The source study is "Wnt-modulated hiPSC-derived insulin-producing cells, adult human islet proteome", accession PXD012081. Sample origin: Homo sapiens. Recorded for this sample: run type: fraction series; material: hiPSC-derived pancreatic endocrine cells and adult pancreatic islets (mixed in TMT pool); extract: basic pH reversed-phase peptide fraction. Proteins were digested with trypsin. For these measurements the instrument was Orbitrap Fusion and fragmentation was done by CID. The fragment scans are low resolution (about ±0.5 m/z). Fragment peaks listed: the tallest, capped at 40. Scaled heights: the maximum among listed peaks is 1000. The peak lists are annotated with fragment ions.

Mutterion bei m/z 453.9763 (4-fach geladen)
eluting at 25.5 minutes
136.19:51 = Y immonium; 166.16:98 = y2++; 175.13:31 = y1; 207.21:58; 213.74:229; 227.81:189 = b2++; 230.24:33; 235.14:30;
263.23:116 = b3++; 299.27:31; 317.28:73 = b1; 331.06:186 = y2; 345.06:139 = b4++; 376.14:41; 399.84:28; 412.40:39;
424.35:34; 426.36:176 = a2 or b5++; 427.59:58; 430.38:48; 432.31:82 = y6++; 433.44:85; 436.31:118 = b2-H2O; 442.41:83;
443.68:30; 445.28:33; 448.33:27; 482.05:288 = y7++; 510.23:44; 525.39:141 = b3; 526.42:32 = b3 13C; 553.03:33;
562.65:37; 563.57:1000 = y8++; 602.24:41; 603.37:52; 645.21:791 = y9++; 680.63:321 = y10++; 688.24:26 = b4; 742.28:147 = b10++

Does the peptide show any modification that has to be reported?
Yes, as follows: a TMT 6/10/11-plex tag on the N-terminus and carbamidomethylation on C7.

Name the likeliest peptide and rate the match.
(tmt)-SHAYYVC(cam)AWDRR
Reliability: 99%

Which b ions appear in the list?
b1, b2, b3, b4 and b10.

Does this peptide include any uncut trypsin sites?
The number of missed sites is 1: after R11.